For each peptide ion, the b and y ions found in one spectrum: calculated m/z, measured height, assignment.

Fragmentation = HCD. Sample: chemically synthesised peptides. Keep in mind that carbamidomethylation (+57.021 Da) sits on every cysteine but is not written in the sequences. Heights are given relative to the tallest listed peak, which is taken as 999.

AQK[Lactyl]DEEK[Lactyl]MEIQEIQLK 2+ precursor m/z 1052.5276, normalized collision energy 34
[147.113,425] y1
[260.197,999] y2
[388.255,876] y3
[501.340,819] y4
[630.382,660] y5
[758.441,669] y6
[871.525,501] y7
[1000.567,682] y8

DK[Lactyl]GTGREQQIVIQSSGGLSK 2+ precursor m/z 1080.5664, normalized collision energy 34
[234.145,947] y2
[347.229,189] y3
[461.272,552] y5
[548.304,500] y6
[593.297,667] b10^2
[635.336,730] y7
[642.831,228] b11^2
[763.394,642] y8
[763.402,642] b13^2
[876.479,450] y9
[975.547,288] y10
[1023.053,451] y19^2
[1185.586,674] b10
[1284.654,999] b11
[1397.738,917] b12
[1525.797,387] b13
[1813.904,260] b17

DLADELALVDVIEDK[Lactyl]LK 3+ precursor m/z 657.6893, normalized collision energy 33
[147.113,82] y1
[229.118,532] b2
[260.197,118] y2
[300.155,199] b3
[409.237,73] y6^2
[415.182,108] b4
[458.771,15] y7^2
[460.313,252] y3
[544.225,195] b5
[575.340,444] y4
[657.309,220] b6
[704.383,932] y5
[728.346,550] b7
[817.467,999] y6
[841.430,249] b8
[856.435,12] b15^2
[916.535,263] y7
[940.499,58] b9
[1031.562,787] y8
[1055.526,41] b10
[1130.630,310] y9
[1243.714,124] y10
[1314.751,97] y11

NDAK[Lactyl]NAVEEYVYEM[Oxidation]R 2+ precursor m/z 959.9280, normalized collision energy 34
[175.119,751] y1
[230.077,999] b2
[301.114,638] b3
[322.154,251] y2
[451.197,192] y3
[501.230,373] b4
[614.260,407] y4
[615.273,183] b5
[686.310,141] b6
[713.329,124] y5
[845.393,340] y13^2
[876.392,235] y6
[1005.435,269] y7
[1134.477,479] y8
[1233.546,340] y9
[1304.583,225] y10
[1305.596,147] b11
[1418.626,264] y11

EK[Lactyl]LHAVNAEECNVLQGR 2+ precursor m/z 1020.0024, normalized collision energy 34
[175.119,378] y1
[232.140,276] y2
[330.166,910] b2
[360.199,422] y3
[443.250,887] b3
[473.283,620] y4
[572.352,185] y5
[580.309,978] b4
[651.346,999] b5
[686.394,228] y6
[750.414,454] b6
[935.495,182] b8
[1064.537,182] b9
[1104.510,140] y9

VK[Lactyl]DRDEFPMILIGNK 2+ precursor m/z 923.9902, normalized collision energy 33
[147.113,550] y1
[261.156,453] y2
[300.192,127] b2
[318.177,999] y3
[431.261,571] y4
[481.733,276] b7^2
[530.259,811] b8^2
[544.345,402] y5
[571.320,74] b4
[595.779,434] b9^2
[652.321,183] b10^2
[657.429,63] y6
[686.347,185] b5
[716.884,77] y12^2
[815.389,341] b6
[885.523,69] y8
[962.458,855] b7
[1190.551,947] b9
[1276.661,430] y11
[1303.635,785] b10
[1416.719,721] b11
[1529.803,298] b12
[1586.825,249] b13

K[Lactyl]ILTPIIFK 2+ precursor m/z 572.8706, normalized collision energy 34
[147.113,288] y1
[294.181,559] y2
[314.207,485] b2
[407.265,353] y3
[426.284,41] b7^2
[427.292,126] b3
[520.349,117] y4
[528.339,115] b4
[617.402,694] y5
[718.450,310] y6
[738.476,62] b6
[831.534,999] y7
[944.618,194] y8

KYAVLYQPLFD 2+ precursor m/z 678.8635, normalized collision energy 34
[134.045,30] y1
[281.113,999] y2
[292.166,40] b2
[363.203,80] b3
[369.713,140] b6^2
[394.197,50] y3
[433.742,140] b7^2
[462.271,200] b4
[482.269,90] b8^2
[491.250,430] y4
[575.355,460] b5
[619.309,30] y5
[738.419,280] b6
[866.477,629] b7
[963.530,30] b8
[1076.614,150] b9